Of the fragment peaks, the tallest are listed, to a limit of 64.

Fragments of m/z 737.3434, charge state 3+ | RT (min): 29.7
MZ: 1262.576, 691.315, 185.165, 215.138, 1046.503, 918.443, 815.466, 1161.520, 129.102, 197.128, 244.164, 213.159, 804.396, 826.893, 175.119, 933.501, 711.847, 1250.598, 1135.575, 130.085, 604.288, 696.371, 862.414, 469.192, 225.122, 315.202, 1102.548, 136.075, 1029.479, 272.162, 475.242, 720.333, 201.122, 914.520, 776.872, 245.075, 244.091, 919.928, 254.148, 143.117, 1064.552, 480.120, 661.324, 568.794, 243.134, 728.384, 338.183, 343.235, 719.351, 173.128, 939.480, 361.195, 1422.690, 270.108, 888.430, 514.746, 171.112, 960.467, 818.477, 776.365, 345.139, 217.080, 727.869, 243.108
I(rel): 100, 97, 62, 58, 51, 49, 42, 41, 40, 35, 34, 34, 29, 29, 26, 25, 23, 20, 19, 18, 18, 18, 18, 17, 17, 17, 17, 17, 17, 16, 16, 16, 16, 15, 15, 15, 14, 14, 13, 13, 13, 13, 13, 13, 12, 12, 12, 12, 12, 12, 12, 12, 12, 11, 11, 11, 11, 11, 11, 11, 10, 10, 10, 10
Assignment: ELEDATETADAMN(+0.98)REVSSLK
Assignment confidence: 98%
Lower-ranked matches: none
Mods: deamidation on N13 | Error: +1.2 ppm | Share of listed intensity explained: 27% | Cleavages seen: 12 of 19 | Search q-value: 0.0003 | Protein match: Myosin-9 (Myh9, Q8VDD5) | Residues: 1899-1918 | Organism: Mus musculus | Observed mass: 2209.008 Da
Fragment matches: 215.14 [a2], 129.10 [y1-H2O], 826.89 [y15^2], 933.50 [y8], 711.85 [y13^2], 1250.60 [y11], 1135.58 [y10], 130.09 [y1-NH3], 862.41 [y16^2], 469.19 [b4-H2O], 225.12 [b2-H2O], 776.87 [y14^2 iso1], 919.93 [y17^2], 1064.55 [y9], 661.32 [y12^2], 243.13 [b2], 1422.69 [y13], 818.48 [y7], 776.37 [y14^2]

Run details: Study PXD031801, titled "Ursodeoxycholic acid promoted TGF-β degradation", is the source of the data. Species: Mus musculus. Proteins were digested with trypsin. Spectra were recorded on Orbitrap Fusion Lumos using HCD fragmentation.